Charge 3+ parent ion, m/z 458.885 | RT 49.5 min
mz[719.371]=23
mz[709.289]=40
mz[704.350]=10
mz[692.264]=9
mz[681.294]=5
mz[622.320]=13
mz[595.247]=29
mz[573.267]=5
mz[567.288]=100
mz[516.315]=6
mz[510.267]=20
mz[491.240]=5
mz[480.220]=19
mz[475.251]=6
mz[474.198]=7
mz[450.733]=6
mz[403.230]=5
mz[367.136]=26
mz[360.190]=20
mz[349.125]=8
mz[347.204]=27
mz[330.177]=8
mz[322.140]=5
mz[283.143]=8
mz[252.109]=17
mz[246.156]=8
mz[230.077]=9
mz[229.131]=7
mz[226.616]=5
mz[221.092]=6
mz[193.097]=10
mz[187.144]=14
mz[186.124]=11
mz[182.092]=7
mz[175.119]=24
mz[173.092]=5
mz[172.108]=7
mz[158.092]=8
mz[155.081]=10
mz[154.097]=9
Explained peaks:
- 175.119: y1 +R
- 246.156: y2 +A
- 347.204: y3 +T
- 510.267: y4 +Y
- 567.288: y5 +G
- 252.109: b2 +HN
- 367.136: b3 +D
- 480.220: b4 +L
- 595.247: b5 +D
- 709.289: b6 +N
- 158.092: y1-NH3
- 229.131: y2-NH3
- 330.177: y3-NH3
- 349.125: b3-H2O
- 692.264: b6-NH3
- 681.294: a6
- 155.081: int. TA-H2O
- 173.092: int. TA
- 193.097: int. GY-CO
- 221.092: int. GY
- 230.077: int. ND
- 322.140: int. GYT
Candidate sequences:
1. HNDLDNVGYTAR (prob. 99%)
Mods: none
Calculated mass: 1373.6324 Da
Intensity explained: 71%
Backbone bonds with an ion: 10 of 11
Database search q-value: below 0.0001
Organism: Ruegeria pomeroyi
Neutral mass: 1373.633 Da

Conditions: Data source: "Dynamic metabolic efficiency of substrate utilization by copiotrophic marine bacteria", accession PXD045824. Species in the dataset: Alteromonas macleodii and Ruegeria pomeroyi DSS-3. Digestion enzyme: trypsin. Acquisition instrument: Orbitrap Fusion.